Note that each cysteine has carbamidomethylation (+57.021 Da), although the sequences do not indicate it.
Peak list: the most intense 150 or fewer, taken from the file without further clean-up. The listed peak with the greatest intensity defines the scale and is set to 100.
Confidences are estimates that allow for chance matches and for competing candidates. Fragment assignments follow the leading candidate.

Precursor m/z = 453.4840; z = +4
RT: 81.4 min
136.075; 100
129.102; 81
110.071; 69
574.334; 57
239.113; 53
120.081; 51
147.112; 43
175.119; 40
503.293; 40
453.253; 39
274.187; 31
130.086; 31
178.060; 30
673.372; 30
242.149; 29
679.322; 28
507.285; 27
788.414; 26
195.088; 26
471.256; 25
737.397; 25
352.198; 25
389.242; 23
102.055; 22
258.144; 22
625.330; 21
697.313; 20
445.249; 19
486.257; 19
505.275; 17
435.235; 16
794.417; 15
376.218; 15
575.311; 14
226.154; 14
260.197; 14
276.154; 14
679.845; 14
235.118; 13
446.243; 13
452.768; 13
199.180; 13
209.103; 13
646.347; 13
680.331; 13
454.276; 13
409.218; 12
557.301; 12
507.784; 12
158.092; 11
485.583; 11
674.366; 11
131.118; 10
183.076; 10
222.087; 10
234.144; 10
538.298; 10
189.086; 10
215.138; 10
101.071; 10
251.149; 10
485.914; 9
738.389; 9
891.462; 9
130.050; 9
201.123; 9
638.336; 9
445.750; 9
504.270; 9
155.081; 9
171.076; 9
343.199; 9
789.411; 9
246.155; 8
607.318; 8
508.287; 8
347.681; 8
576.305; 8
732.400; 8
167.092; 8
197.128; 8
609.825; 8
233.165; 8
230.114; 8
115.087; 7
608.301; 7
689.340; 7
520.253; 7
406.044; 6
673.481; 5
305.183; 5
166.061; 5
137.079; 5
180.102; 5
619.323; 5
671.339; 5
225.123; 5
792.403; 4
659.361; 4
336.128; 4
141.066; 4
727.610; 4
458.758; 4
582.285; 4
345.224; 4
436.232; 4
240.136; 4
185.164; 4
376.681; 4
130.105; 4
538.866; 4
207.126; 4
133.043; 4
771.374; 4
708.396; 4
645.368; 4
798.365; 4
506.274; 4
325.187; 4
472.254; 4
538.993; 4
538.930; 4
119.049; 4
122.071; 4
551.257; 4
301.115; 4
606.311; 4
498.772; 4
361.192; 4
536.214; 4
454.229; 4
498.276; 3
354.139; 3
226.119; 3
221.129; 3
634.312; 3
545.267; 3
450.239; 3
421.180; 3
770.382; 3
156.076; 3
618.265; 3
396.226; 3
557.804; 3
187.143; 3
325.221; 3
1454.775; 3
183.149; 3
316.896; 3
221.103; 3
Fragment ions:
y1 +K	147.112
y2 +E	276.154
y3 +I	389.242
y4 +D	504.270
y5 +A	575.311
y6 +N	689.340
y7 +V	788.414
y8 2+ +K	458.758
y9 2+ +P	507.285
y12 2+ +EDT	679.845
b2 +TH	239.113
b3 +L	352.198
b5 +TE	582.285
b6 +D	697.313
b7 +T	798.365
y1-H2O	129.102
y1-NH3	130.086
y2-H2O	258.144
y4-H2O	486.257
y5-H2O	557.301
y6-H2O	671.339
y8-NH3 2+	450.239
y9-H2O 2+	498.276
y9-NH3 2+	498.772
y11-H2O 2+	606.311
b2-H2O	221.103
b4-H2O	435.235
int. NAD	301.115
int. PKV	325.221
int. PKVNAD	625.330
imm. E	102.055
imm. H	110.071
y1-H2O iso1	130.105
y9 2+ iso1	507.784
y9 2+ iso2	508.287
y7 iso1	789.411
Putative peptide: THLTEDTPKVNADIEK
ID confidence: confident, 99%
Modified residues: none | Precursor mass error: -2.2 ppm | Backbone bonds with an ion: 14 of 15 | Species: Homo sapiens | Order taken from the database: T1-H2

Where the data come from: The sample was taken from Homo sapiens. The sample was digested using trypsin. Fragmented using HCD.